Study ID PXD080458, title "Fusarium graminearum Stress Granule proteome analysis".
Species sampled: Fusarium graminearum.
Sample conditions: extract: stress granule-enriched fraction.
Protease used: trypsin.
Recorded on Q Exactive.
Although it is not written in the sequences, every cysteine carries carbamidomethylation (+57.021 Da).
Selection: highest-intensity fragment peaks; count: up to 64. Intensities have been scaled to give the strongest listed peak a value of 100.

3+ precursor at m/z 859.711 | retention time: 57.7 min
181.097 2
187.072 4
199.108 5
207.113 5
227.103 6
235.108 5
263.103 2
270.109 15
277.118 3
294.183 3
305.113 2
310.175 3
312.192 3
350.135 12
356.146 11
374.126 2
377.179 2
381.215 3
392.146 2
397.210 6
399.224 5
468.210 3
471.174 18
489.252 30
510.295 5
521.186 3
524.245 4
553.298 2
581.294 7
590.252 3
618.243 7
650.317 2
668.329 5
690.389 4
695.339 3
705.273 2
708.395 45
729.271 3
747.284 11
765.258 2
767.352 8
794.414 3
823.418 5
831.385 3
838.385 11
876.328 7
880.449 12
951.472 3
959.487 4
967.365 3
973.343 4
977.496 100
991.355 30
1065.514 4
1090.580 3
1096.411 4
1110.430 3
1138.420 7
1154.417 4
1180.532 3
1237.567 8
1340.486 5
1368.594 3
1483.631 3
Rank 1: DAYPEEDFEEDFIPGDPTLSYK
Confidence: 99%
PTMs: none
Chemical formula: C117H161N23O43
Calculated monoisotopic mass: 2576.1119 Da
Bond coverage: 14 of 21
Species: Gibberella zeae
Order taken from the database: D1-A2, P4-E6, D7-F8, E10-D11, P17-T18, Y21-K22
Annotation:
187.07 b2
199.11 y3²⁺
207.11 AY-CO internal
227.10 PE internal
235.11 AY internal
263.10 DF internal
270.11 PGD internal
277.12 FE internal
294.18 PTL-H2O internal
310.18 y2
312.19 PTL internal
350.14 b3
356.15 PEE internal
392.15 EDF internal
397.21 y3
399.22 PTLS internal
468.21 PGDPT internal
471.17 PEED internal
489.25 y9²⁺
510.30 y4
521.19 EEDF internal
581.29 PGDPTL internal
618.24 PEEDF internal
668.33 y12-NH3²⁺
690.39 y6-H2O
705.27 b6
708.40 y6
747.28 PEEDFE internal
823.42 y7
880.45 y8
959.49 y9-H2O
967.37 b8
977.50 y9
1090.58 y10
1096.41 b9
1340.49 b11